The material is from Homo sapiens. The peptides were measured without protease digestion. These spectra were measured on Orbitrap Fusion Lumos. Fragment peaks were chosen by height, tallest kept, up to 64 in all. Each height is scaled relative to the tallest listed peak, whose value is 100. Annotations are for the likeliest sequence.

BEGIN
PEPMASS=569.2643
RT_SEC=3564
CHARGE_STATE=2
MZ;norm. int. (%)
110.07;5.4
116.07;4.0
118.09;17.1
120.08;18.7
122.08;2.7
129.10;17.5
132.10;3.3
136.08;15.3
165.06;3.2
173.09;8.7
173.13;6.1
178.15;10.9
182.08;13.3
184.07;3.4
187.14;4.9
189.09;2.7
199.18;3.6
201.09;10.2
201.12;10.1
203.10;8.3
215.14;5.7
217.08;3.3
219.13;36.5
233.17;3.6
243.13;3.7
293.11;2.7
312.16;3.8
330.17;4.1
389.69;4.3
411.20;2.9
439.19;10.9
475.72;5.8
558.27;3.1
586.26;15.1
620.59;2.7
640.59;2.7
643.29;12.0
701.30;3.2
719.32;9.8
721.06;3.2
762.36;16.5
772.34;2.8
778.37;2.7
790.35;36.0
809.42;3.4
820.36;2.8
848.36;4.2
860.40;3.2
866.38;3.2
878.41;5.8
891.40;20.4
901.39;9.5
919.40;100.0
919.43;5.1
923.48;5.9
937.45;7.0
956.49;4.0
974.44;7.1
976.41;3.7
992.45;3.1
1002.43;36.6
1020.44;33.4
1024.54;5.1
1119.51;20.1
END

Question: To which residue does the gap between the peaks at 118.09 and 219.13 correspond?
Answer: The residue mass of threonine (T) is 101.05, which matches the gap of 101.04.

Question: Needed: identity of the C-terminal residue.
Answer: That is valine (V).

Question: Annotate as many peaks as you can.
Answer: 118.09 = y1, 219.13 = y2, 937.45 = y8, 201.09 = b2, 439.19 = b4, 586.26 = b5, 643.29 = b6, 790.35 = b7, 919.40 = b8, 1020.44 = b9, 201.12 = y2-H2O, 330.17 = y3-H2O, 919.43 = y8-H2O, 772.34 = b7-H2O, 901.39 = b8-H2O, 1002.43 = b9-H2O, 173.09 = a2, 411.20 = a4, 558.27 = a5, 762.36 = a7, 891.40 = a8, 992.45 = a9, 110.07 = imm(H), 120.08 = imm(F)

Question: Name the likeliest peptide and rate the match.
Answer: AETHFGFETV (99%)

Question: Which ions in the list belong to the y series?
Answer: y1, y2 and y8.

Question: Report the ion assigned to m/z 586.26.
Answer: The signal at m/z 586.26 is annotated b5: the first 5 residues (AETHF), charge 1+.

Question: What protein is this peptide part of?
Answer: 2-methoxy-6-polyprenyl-1,4-benzoquinol methylase, mitochondrial (COQ5, Q5HYK3), residues 50 to 59.

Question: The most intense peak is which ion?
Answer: Peak m/z 919.40 -> b8: the first 8 residues (AETHFGFE), charge 1+.